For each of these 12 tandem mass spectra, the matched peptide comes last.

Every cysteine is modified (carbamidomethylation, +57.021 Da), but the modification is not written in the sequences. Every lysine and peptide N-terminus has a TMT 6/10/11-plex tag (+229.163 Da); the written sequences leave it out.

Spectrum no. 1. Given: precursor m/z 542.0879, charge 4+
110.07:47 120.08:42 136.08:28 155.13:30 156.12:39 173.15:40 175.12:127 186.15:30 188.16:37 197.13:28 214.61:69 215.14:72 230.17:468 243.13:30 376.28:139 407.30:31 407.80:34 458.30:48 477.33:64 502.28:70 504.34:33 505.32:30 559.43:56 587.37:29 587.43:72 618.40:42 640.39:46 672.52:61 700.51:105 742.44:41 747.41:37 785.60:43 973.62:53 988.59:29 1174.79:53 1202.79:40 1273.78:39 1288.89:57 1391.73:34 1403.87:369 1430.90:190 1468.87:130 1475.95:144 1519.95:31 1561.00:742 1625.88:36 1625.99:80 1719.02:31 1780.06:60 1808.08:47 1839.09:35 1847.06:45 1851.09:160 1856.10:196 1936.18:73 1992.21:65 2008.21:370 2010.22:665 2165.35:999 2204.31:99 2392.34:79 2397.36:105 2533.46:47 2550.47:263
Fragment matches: y(1) +K at 376.28; y(2) +E at 505.32; y(3) +L at 618.40; intact tag at 230.17
ID: NSSEKKSVLEK
Chance of being right: 0.90
Competing matches: none found
Modified residues: only the fixed ones
Calculated mass: 2164.3239 Da
Protein match: Ladinin-1 (LAD1, O00515)
Protein positions: 225-235
Taxon: Homo sapiens

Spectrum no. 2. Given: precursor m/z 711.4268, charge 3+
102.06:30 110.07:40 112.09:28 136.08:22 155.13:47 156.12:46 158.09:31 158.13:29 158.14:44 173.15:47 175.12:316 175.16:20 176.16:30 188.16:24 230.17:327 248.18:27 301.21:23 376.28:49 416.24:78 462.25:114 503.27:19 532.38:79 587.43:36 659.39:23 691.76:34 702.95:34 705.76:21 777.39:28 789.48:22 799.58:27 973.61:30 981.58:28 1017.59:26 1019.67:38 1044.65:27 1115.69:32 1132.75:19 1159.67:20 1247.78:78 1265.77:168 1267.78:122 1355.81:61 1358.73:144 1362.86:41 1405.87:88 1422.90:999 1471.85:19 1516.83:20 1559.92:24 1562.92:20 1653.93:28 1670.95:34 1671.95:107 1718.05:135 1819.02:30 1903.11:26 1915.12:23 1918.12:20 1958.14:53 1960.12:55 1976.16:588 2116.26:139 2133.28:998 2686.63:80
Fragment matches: y(1) +R at 175.12; y(2) +K at 532.38; y(4) +QE at 789.48; y(6) +VE at 1017.59; y(8) +AA at 1159.67; b(1) +A at 301.21; b(2) +D at 416.24; b(3) +S at 503.27; b(5) +LK at 973.61; b(6) +A at 1044.65; b(7) +A at 1115.69; b(10) +VEQ at 1471.85; y(1)-NH3 at 158.09; immonium E at 102.06; immonium R-NH3 at 112.09; intact tag at 230.17
ID: ADSLKAAVEQEKR
Chance of being right: 0.90
Competing matches: none found
Modified residues: only the fixed ones
Calculated mass: 2131.2570 Da
Protein match: Early endosome antigen 1 (EEA1, Q15075)
Protein positions: 1179-1191
Taxon: Homo sapiens

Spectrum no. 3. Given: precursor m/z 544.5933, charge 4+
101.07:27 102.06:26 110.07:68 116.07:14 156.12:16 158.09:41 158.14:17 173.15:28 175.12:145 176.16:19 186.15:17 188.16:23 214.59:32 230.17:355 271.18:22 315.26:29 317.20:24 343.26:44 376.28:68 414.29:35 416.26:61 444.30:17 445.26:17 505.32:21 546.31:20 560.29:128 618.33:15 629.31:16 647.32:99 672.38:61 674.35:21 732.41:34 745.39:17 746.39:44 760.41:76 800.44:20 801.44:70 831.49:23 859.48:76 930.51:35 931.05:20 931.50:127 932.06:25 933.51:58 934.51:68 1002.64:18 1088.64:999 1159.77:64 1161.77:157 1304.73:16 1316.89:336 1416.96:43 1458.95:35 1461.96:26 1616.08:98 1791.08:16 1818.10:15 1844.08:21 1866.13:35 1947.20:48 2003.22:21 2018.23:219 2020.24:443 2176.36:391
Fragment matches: y(1) +K at 376.28; y(2) +E at 505.32; y(5) +PKK at 1316.89; y(8) +SLV at 1616.08; b(1) +S at 317.20; b(2) +Q at 445.26; b(3) +D at 560.29; b(4) +S at 647.32; b(5) +L at 760.41; b(6) +V at 859.48; b(4)-H2O at 629.31; a(5) at 732.41; immonium Q at 101.07; immonium E at 102.06; intact tag at 230.17
ID: SQDSLVPKKEK
Chance of being right: 0.99
Competing matches: none found
Modified residues: only the fixed ones
Calculated mass: 2174.3446 Da
Protein match: Zinc finger protein 512B (ZNF512B, Q96KM6)
Protein positions: 824-834
Taxon: Homo sapiens

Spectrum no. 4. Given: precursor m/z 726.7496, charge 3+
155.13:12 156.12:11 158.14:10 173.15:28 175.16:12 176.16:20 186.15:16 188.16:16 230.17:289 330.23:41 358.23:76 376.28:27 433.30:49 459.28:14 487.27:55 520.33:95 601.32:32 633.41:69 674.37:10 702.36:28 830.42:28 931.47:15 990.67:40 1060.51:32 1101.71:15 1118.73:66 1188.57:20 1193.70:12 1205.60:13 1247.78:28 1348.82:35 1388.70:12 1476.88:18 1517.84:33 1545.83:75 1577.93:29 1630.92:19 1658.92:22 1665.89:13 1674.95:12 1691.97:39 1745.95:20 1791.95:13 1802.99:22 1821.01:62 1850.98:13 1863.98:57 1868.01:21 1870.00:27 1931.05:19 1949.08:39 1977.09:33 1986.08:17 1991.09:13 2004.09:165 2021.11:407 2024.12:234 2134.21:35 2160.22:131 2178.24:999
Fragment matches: y(1) +K at 376.28; y(2) +G at 433.30; y(3) +S at 520.33; y(4) +L at 633.41; y(5) +K at 990.67; y(6) +Q at 1118.73; y(7) +E at 1247.78; y(8) +T at 1348.82; y(9) +Q at 1476.88; y(10) +T at 1577.93; y(11) +N at 1691.97; y(12) +E at 1821.01; b(1) +Q at 358.23; b(2) +E at 487.27; b(3) +N at 601.32; b(4) +T at 702.36; b(5) +Q at 830.42; b(6) +T at 931.47; b(7) +E at 1060.51; b(8) +Q at 1188.57; b(9) +K at 1545.83; b(10) +L at 1658.92; b(11) +S at 1745.95; y(6)-NH3 at 1101.71; y(11)-NH3 at 1674.95; a(1) at 330.23; a(2) at 459.28; a(4) at 674.37; a(9) at 1517.84; a(10) at 1630.92; parent at 2178.24; intact tag at 230.17
ID: QENTQTEQKLSGK
Chance of being right: 0.99
Competing matches: none found
Modified residues: only the fixed ones
Calculated mass: 2177.2260 Da
Protein match: Kinesin-1 heavy chain (KIF5B, P33176)
Protein positions: 214-226
Taxon: Homo sapiens

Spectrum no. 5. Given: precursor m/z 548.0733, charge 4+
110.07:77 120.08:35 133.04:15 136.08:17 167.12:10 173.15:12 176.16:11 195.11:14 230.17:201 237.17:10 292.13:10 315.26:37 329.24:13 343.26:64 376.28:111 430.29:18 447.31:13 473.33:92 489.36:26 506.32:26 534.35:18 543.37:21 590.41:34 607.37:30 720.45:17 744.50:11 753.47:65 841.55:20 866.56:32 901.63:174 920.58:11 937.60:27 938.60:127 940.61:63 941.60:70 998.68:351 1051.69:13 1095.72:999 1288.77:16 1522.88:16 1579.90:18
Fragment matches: y(1) +K at 376.28; y(2) +P at 473.33; y(2)++ at 237.17; b(1) +V at 329.24; b(2) +T at 430.29; b(3) +I at 543.37; b(7) at 1288.77; b(9) +FS at 1522.88; b(10) +G at 1579.90; immonium H at 110.07; immonium F at 120.08; immonium C(cam) at 133.04; intact tag at 230.17
ID: VTILCDKFSGHPK
Chance of being right: 0.90
Competing matches: none found
Modified residues: only the fixed ones
Calculated mass: 2188.2647 Da

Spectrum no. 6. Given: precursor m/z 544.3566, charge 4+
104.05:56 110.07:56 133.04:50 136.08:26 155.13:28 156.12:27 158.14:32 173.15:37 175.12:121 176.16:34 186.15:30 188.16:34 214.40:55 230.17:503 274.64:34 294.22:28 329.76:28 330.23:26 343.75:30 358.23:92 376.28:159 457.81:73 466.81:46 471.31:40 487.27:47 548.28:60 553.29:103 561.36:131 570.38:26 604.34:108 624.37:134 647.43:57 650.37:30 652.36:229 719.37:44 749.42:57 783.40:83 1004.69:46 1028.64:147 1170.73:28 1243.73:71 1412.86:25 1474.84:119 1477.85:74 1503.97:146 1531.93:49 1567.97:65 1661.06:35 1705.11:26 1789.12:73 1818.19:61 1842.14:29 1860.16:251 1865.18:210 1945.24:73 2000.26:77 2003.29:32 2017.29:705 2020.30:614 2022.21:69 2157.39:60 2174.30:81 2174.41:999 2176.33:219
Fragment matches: y(1) +K at 376.28; y(4) +GTI at 647.43; y(5) +K at 1004.69; b(1) +Q at 358.23; b(2) +L at 471.31; b(3) +V at 570.38; b(6) +KNE at 1170.73; b(8)-NH3 at 1567.97; a(1) at 330.23; parent at 2174.41; intact tag at 230.17
ID: QLVKNEKGTIK
Chance of being right: 0.90
Competing matches: none found
Modified residues: only the fixed ones
Calculated mass: 2173.3970 Da
Protein match: Zinc finger CCCH domain-containing protein 13 (ZC3H13, Q5T200)
Protein positions: 1606-1616
Taxon: Homo sapiens

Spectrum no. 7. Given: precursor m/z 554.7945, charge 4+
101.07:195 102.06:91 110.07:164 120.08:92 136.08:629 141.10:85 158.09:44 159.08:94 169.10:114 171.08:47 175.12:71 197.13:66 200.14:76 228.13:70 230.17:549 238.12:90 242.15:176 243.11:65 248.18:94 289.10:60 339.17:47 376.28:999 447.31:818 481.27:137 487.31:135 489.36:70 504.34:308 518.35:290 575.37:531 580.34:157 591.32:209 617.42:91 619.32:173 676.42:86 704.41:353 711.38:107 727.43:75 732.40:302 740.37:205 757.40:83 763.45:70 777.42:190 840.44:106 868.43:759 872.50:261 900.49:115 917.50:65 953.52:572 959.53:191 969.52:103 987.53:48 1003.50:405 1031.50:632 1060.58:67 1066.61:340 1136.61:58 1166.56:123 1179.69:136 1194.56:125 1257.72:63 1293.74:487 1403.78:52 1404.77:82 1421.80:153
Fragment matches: y(1) +K at 376.28; y(2) +Q at 504.34; y(3) +L at 617.42; b(2) +NH at 481.27; b(3) +V at 580.34; b(4) +C at 740.37; b(5) +Q at 868.43; b(6) +Y at 1031.50; b(7) +Y at 1194.56; y(2)-NH3 at 487.31; a(5) at 840.44; a(6) at 1003.50; a(7) at 1166.56; immonium Q at 101.07; immonium E at 102.06; immonium H at 110.07; immonium Y at 136.08; intact tag at 230.17
ID: NHVCQYYIYELQK
Chance of being right: 0.99
Competing matches: none found
Modified residues: only the fixed ones
Calculated mass: 2215.1502 Da
Protein match: Structural maintenance of chromosomes protein 4 (SMC4, Q9NTJ3)
Protein positions: 320-332
Taxon: Homo sapiens

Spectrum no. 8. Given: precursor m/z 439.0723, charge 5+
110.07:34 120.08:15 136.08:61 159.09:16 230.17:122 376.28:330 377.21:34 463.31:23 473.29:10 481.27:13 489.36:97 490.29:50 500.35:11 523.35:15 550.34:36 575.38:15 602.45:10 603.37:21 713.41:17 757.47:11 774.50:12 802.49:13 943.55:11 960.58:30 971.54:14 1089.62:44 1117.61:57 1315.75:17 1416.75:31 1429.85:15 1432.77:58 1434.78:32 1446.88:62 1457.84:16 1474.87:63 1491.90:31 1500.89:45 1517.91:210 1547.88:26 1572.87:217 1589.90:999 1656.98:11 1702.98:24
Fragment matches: y(1) +K at 376.28; y(2) +I at 489.36; y(3) +I at 602.45; b(4) at 802.49; b(6) +WE at 1117.61; b(7) +K at 1474.87; b(8) +D at 1589.90; b(9) +I at 1702.98; b(5)-NH3 at 971.54; b(7)-NH3 at 1457.84; b(8)-NH3 at 1572.87; a(4) at 774.50; a(6) at 1089.62; a(7) at 1446.88; int(KD) at 473.29; immonium Y at 136.08; immonium W at 159.09; intact tag at 230.17
ID: RRPYWEKDIIK
Chance of being right: 0.99
Competing matches: none found
Modified residues: only the fixed ones
Calculated mass: 2190.3246 Da
Protein match: Large ribosomal subunit protein uL30m (MRPL30, Q8TCC3)
Protein positions: 77-87
Taxon: Homo sapiens

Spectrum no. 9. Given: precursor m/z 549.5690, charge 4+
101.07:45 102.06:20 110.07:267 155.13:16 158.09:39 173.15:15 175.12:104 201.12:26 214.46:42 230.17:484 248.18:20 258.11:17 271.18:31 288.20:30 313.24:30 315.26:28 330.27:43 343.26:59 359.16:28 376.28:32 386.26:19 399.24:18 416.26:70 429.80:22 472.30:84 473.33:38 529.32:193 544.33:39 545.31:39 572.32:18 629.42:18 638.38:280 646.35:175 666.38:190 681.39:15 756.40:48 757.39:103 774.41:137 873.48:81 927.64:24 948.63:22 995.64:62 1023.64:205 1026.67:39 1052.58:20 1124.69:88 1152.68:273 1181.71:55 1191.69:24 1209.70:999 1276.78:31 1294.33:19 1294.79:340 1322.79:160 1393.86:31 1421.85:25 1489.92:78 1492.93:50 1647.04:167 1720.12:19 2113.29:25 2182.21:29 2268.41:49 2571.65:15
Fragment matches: y(1) +R at 175.12; y(2) +I at 288.20; y(3) +Q at 416.26; y(4) +E at 545.31; y(5) +T at 646.35; y(6) +Q at 774.41; y(7) +V at 873.48; b(1) +L at 343.26; b(2) +E at 472.30; b(3) +G at 529.32; b(4) +H at 666.38; b(5) +K at 1023.64; b(6) +E at 1152.68; b(7) +G at 1209.70; b(8) +I at 1322.79; b(9) +V at 1421.85; y(1)-NH3 at 158.09; y(2)-NH3 at 271.18; y(3)-NH3 at 399.24; y(6)-H2O at 756.40; y(6)-NH3 at 757.39; b(7)-H2O at 1191.69; a(1) at 315.26; a(4) at 638.38; a(5) at 995.64; a(6) at 1124.69; a(7) at 1181.71; a(8) at 1294.79; a(9) at 1393.86; int(EQ) at 258.11; int(QTE) at 359.16; int(KEG) at 544.33; int(EGHK) at 681.39; immonium Q at 101.07; immonium E at 102.06; immonium H at 110.07; intact tag at 230.17
ID: LEGHKEGIVQTEQIR
Chance of being right: 0.99
Competing matches: none found
Modified residues: only the fixed ones
Calculated mass: 2194.2476 Da
Protein match: Parafibromin (CDC73, Q6P1J9)
Protein positions: 157-171
Taxon: Homo sapiens

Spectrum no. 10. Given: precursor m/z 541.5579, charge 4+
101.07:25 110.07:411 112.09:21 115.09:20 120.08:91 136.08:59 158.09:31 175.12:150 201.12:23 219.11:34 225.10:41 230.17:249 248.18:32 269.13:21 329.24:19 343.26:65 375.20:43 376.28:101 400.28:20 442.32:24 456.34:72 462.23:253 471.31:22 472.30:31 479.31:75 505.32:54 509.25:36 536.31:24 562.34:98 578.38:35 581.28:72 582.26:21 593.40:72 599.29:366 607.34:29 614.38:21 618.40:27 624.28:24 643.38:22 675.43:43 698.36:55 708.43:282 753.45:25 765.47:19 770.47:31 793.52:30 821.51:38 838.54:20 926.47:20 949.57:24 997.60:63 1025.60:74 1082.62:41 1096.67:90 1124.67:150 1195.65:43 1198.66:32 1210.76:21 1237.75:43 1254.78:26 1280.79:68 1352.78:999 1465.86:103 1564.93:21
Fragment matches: y(1) +R at 175.12; y(3) +AE at 375.20; y(4) +S at 462.23; y(5) +H at 599.29; y(6) +V at 698.36; y(8) +DL at 926.47; b(1) +L at 343.26; b(2) +E at 472.30; b(4) +AA at 614.38; b(5) +R at 770.47; b(8) +PSA at 1025.60; b(9) +V at 1124.67; b(10) +L at 1237.75; b(11) +D at 1352.78; b(12) +L at 1465.86; b(13) +V at 1564.93; y(1)-NH3 at 158.09; y(5)-H2O at 581.28; y(5)-NH3 at 582.26; b(5)-NH3 at 753.45; a(8) at 997.60; a(9) at 1096.67; int(HS) at 225.10; immonium H at 110.07; immonium R-NH3 at 112.09; intact tag at 230.17
ID: LEAARPSAVLDLVHSAER
Chance of being right: 0.99
Competing matches: none found
Modified residues: only the fixed ones
Calculated mass: 2162.2011 Da
Protein match: Cytoplasmic tRNA 2-thiolation protein 1 (CTU1, Q7Z7A3)
Protein positions: 255-272
Taxon: Homo sapiens

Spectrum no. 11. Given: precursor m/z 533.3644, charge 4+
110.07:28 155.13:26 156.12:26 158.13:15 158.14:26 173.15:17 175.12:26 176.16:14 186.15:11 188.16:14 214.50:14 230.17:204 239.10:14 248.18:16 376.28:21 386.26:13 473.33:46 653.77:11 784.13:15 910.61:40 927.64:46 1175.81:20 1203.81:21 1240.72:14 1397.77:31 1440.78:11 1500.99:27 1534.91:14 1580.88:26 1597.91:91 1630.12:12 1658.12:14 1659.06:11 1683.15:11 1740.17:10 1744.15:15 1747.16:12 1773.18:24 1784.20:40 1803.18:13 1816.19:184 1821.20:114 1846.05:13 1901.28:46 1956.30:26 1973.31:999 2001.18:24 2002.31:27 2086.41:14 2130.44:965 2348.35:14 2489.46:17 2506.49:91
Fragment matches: y(1) +K at 376.28; y(2) +P at 473.33; y(4) +PK at 927.64; b(5) at 1203.81; b(7) +PK at 1658.12; y(4)-NH3 at 910.61; a(5) at 1175.81; a(7) at 1630.12; parent at 2130.44; intact tag at 230.17
ID: AKSTKPKPK
Chance of being right: 0.90
Competing matches: none found
Modified residues: only the fixed ones
Calculated mass: 2129.4274 Da
Protein match: Something about silencing protein 10 (UTP3, Q9NQZ2)
Protein positions: 341-349
Taxon: Homo sapiens

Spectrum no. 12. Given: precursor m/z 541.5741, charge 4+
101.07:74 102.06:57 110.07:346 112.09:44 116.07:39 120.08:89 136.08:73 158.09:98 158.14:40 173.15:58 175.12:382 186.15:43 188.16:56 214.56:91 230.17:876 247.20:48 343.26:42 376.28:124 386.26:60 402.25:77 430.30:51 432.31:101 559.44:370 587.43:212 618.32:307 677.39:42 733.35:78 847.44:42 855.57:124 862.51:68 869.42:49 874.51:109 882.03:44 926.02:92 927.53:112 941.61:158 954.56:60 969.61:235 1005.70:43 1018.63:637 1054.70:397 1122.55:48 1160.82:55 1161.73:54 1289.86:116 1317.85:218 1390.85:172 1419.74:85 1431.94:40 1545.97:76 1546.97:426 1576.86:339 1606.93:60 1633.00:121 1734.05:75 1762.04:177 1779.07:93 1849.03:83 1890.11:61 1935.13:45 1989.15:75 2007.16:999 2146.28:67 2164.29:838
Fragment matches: y(1) +R at 175.12; y(3) +QV at 402.25; y(5) +SE at 618.32; y(6) +D at 733.35; y(9) +FEL at 1122.55; y(11) +PK at 1576.86; b(1) +K at 587.43; b(5) at 1317.85; b(7) +LD at 1545.97; b(8) +S at 1633.00; b(9) +E at 1762.04; b(10) +Q at 1890.11; y(1)-NH3 at 158.09; a(1) at 559.44; a(5) at 1289.86; a(9) at 1734.05; immonium Q at 101.07; immonium E at 102.06; immonium R-NH3 at 112.09; immonium F at 120.08; intact tag at 230.17
ID: KPKFELDSEQVR
Chance of being right: 0.99
Competing matches: none found
Modified residues: only the fixed ones
Calculated mass: 2162.2668 Da
Protein match: N-alpha-acetyltransferase 35, NatC auxiliary subunit (NAA35, Q5VZE5)
Protein positions: 604-615
Taxon: Homo sapiens

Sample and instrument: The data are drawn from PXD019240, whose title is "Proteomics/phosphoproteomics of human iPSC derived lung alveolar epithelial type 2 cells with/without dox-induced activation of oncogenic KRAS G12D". Organism(s): Homo sapiens. Digestion enzyme: trypsin. The spectra were recorded on Q Exactive HF-X. Multiply charged fragments may be listed at their singly charged m/z, since the data were charge-deconvoluted.